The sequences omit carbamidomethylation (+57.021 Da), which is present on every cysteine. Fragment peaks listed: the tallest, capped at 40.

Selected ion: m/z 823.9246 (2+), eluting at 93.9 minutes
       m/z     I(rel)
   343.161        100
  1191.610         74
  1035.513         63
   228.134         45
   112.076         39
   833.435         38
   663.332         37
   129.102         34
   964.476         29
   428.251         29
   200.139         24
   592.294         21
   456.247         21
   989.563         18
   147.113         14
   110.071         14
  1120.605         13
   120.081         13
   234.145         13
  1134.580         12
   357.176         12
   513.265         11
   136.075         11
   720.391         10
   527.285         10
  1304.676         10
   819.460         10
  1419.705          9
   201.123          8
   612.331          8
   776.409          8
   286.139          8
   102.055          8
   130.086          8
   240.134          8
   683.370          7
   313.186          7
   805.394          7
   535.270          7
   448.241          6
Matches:
- K[+27.9949]ADIGVAMGIAGSDVSK, 0.85
- anything else, 0.15
Modifications: formylation on K1
Chemical formula: C69H119N19O25S
Precursor mass error: +0.1 ppm
Explained intensity: 79%
Bond coverage: 14 of 16
Protein's organism: Mus musculus
Observed mass: 1645.835 Da
Ion assignments: y1+ at 147.113; y2+ at 234.145; y4+ at 448.241; y5+ at 535.270; y6+ at 592.294; y7+ at 663.332; y8+ at 776.409; y9+ at 833.435; y10+ at 964.476; y11+ at 1035.513; y12+ at 1134.580; y13+ at 1191.610; y14+ at 1304.676; y15+ at 1419.705; b2+ at 228.134; b3+ at 343.161; b4+ at 456.247; b5+ at 513.265; b6+ at 612.331; b7+ at 683.370; y1-NH3+ at 130.086; a1+ at 129.102; a2+ at 200.139; a4+ at 428.251; internal DIG at 286.139; internal ADIG at 357.176

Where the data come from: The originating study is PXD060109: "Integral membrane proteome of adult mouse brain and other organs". Source species: Mus musculus. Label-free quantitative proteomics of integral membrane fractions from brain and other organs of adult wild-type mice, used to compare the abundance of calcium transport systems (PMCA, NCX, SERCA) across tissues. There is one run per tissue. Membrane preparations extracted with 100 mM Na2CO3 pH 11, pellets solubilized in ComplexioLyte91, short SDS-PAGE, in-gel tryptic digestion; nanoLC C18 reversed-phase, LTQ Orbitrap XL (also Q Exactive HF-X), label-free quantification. Experimental condition: genotype: wild type; material: forebrain; extract: integral membrane fraction (carbonate-extracted); time: adult. Proteins were digested with trypsin.